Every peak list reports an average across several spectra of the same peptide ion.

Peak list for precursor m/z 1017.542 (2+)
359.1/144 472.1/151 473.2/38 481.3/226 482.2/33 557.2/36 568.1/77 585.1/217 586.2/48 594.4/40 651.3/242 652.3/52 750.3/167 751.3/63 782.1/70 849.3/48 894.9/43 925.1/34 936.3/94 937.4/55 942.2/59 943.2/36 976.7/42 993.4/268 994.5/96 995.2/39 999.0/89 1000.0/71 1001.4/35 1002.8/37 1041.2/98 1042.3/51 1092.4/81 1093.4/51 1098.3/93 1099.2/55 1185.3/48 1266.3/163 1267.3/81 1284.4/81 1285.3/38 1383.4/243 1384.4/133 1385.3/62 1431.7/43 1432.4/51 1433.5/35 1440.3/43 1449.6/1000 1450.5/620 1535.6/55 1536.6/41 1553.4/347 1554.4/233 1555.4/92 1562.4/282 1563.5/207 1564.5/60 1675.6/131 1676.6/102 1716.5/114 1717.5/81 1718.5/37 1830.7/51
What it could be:
1. NMIILPEMVGSVVGIYNGK (prob. 99%)
Molecular formula: C91H152N22O26S2
Bond coverage: 13 of 18
Order taken from the database: N1-M2, P6-M8, G14-I15, G18-K19
Peak labels: y4 (481.3), y6 (651.3), y7 (750.3), y8 (849.3), y9 (936.3), y10 (993.4), y11 (1092.4), y14 (1449.6), y15 (1562.4), y16 (1675.6), y17 2+ (894.9), b3 (359.1), b4 (472.1), b5 (585.1), b8 (942.2), b9 (1041.2), b10 (1098.3), b11 (1185.3), b12 (1284.4), b13 (1383.4), b15 (1553.4), b16 (1716.5), b17 (1830.7), y14-H2O (1431.7), y14-NH3 (1432.4), b5-NH3 (568.1), b8-NH3 (925.1), b12-H2O (1266.3), b15-H2O (1535.6), a5 (557.2), b4 isotope (473.2), y4 isotope (482.2), b5 isotope (586.2), y6 isotope (652.3), y7 isotope (751.3), y9 isotope (937.4), b8 isotope (943.2), y10 isotope (994.5), b9 isotope (1042.3), y11 isotope (1093.4), b10 isotope (1099.2), b12-H2O isotope (1267.3), b12 isotope (1285.3), b13 isotope (1384.4), y14-NH3 isotope (1433.5), y14 isotope (1450.5), b15 isotope (1554.4), y15 isotope (1563.5), y16 isotope (1676.6), b16 isotope (1717.5)

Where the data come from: Species of origin: Schizosaccharomyces pombe. How were the ions fragmented? By CID. The fragment scans are low resolution (about ±0.5 m/z).